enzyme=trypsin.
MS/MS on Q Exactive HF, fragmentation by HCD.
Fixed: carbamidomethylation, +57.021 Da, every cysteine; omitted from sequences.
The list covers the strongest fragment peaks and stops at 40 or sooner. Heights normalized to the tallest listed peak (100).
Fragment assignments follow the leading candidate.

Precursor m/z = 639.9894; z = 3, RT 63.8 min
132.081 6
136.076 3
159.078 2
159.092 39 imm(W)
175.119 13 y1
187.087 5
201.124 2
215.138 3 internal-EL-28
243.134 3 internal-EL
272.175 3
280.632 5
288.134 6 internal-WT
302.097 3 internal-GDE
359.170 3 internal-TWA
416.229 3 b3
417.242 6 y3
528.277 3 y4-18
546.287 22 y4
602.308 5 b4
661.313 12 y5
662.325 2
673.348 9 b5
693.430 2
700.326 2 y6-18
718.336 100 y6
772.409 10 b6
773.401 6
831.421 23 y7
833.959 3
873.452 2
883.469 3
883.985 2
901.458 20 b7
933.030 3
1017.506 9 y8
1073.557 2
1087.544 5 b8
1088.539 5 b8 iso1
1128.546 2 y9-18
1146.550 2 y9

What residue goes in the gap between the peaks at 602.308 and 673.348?
Observed difference: 71.040. Matching residue: alanine (A). Residue mass: 71.037.

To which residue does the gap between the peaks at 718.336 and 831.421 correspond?
The spacing comes out at 113.085. That corresponds to leucine or isoleucine (L/I), residue mass 113.084.

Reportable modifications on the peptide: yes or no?
No, none to report.

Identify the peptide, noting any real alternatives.
KWTWAVEWLGDELER
Confidence: near certain

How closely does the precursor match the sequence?
The error is +2.2 ppm relative to the theoretical m/z of 639.9880.

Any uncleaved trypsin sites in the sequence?
Yes, 1: after K1.

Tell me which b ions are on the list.
b3, b4, b5, b6, b7 and b8.